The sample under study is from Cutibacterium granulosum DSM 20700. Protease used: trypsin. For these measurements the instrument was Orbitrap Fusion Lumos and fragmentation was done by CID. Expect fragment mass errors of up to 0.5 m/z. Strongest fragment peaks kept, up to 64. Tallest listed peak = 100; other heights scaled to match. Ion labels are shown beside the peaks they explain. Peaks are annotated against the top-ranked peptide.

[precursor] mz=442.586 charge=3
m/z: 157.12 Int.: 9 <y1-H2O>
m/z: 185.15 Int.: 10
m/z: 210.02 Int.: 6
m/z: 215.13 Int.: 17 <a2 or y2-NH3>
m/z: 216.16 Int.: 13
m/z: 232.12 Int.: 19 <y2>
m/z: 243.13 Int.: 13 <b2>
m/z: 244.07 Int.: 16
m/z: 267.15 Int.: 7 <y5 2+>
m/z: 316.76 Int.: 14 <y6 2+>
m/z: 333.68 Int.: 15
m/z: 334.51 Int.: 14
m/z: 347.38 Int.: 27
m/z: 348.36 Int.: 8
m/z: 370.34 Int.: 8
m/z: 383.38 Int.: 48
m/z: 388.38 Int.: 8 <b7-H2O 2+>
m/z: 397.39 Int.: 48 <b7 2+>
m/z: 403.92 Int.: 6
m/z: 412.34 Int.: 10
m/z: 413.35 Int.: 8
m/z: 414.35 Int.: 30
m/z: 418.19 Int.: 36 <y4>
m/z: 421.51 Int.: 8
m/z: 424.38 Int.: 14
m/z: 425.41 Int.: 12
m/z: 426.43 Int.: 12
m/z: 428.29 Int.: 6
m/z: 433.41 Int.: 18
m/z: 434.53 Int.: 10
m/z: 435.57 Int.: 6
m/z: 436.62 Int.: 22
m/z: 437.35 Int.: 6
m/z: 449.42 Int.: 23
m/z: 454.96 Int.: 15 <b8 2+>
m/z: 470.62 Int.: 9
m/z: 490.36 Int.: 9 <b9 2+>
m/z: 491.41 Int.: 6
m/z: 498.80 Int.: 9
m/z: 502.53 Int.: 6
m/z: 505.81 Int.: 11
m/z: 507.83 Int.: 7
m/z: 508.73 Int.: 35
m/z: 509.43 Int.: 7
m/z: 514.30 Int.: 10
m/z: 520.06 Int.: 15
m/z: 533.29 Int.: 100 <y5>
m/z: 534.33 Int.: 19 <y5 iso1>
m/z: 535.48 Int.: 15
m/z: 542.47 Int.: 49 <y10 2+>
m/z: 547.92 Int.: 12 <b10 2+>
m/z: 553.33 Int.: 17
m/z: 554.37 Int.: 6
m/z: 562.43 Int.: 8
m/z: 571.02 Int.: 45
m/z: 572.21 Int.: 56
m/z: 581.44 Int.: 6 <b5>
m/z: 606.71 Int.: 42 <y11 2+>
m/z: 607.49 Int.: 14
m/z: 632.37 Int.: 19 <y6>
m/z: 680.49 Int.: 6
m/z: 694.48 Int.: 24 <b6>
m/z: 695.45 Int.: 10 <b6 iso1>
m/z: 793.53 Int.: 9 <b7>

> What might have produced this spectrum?
IEKLPLVDADGR (confident)

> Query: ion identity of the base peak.
The annotation at m/z 533.29 is y5, which stands for the last 5 residues (DADGR), charge 1+.

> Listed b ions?
b2, b5, b6, b7, b8, b9 and b10.

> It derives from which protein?
Inosine-5'-monophosphate dehydrogenase (guaB, U1EX47), residues 185 to 196.